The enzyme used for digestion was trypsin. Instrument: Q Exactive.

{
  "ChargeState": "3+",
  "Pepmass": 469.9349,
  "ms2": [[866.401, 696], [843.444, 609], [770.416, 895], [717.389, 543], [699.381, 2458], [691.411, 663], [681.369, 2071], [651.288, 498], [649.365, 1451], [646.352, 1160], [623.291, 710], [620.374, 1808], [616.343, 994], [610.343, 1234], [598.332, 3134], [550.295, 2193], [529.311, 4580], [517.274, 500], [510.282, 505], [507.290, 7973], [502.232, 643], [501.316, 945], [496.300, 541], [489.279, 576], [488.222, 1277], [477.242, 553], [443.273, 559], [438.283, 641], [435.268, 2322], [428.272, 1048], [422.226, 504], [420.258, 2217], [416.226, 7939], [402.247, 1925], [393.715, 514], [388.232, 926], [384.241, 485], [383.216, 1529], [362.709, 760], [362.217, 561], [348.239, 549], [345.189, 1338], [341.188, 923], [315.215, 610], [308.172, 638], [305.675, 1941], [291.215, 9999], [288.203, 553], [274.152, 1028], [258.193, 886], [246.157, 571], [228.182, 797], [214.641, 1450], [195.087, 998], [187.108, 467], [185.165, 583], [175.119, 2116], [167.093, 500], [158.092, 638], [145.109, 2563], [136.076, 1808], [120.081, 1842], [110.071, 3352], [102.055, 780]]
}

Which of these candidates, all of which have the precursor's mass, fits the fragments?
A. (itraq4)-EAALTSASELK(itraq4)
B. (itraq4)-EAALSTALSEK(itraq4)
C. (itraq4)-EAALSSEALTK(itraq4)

The peptide is (itraq4)-EAALSTALSEK(itraq4) (B). Matched b and y ions by option: 8 for A, 11 for B and 6 for C.

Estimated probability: 99%
Ions assigned:
291.215: y1
420.258: y2
507.290: y3
620.374: y4
691.411: y5
274.152: b1
345.189: b2
416.226: b3
529.311: b4
616.343: b5
717.389: b6
402.247: y2-18
489.279: y3-18
598.332: b5-18
699.381: b6-18
770.416: b7-18
246.157: a1
388.232: a3
501.316: a4
102.055: imm E
145.109: tag ion